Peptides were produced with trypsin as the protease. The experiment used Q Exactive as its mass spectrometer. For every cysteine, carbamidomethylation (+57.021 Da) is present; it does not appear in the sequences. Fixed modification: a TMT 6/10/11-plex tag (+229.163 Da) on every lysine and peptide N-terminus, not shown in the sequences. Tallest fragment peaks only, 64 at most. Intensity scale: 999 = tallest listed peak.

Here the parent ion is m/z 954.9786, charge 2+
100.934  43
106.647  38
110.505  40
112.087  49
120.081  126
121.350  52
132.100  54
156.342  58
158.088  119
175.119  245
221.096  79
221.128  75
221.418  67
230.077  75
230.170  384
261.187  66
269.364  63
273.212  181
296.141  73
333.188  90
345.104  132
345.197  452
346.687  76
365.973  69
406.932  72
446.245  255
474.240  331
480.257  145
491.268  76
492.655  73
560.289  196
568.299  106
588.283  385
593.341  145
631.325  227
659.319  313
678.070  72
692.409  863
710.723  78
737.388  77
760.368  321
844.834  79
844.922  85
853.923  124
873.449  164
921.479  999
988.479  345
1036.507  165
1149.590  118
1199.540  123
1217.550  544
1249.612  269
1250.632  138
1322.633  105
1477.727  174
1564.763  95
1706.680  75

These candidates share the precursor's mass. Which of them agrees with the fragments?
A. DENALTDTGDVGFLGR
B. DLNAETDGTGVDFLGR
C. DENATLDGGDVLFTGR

C = DENATLDGGDVLFTGR.

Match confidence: 99%
Annotation: 112.09 imm(R-NH3), 120.08 imm(F), 175.12 y1, 230.08 int(DGG), 230.17 whole tag, 333.19 y3, 345.10 int(DGGD), 345.20 b1, 446.25 a2, 474.24 b2, 480.26 y4, 560.29 a3, 588.28 b3, 593.34 y5, 631.33 a4, 659.32 b4, 692.41 y6, 760.37 b5, 873.45 b6, 921.48 y9, 988.48 b7, 1036.51 y10, 1149.59 y11, 1199.54 b10-H2O, 1217.55 b10, 1250.63 y12, 1564.76 y15